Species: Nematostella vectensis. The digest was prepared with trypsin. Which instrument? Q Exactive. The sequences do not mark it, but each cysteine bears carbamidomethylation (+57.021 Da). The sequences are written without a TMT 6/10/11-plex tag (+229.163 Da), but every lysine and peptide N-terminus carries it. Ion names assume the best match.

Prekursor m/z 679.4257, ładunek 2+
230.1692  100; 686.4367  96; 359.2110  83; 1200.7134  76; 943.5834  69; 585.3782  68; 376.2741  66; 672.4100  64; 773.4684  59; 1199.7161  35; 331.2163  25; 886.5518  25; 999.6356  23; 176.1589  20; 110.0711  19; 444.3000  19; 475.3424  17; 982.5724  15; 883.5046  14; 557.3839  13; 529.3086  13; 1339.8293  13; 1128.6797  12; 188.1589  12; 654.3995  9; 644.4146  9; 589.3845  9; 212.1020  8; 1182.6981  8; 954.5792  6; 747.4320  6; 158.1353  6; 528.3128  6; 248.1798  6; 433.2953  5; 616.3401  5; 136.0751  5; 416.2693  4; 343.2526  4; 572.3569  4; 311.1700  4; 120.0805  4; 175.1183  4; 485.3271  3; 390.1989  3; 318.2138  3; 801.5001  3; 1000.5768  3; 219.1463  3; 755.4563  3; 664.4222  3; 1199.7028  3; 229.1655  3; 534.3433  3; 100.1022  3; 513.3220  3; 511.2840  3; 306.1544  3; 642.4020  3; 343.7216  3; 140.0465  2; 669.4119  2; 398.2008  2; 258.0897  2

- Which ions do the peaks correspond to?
  376.2741 y1, 475.3424 y2, 589.3845 y3, 686.4367 y4, 343.7216 y4^2+, 773.4684 y5, 886.5518 y6, 999.6356 y7, 359.2110 b1, 585.3782 b3, 672.4100 b4, 883.5046 b6, 982.5724 b7, 572.3569 y3-NH3, 669.4119 y4-NH3, 755.4563 y5-H2O, 654.3995 b4-H2O, 331.2163 a1, 444.3000 a2, 557.3839 a3, 644.4146 a4, 954.5792 a7, 212.1020 PN internal, 311.1700 PNV internal, 398.2008 SPNV internal, 230.1692 whole tag

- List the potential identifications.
  ELLSPNVK (very strong, 99%)

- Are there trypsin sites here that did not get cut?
  No.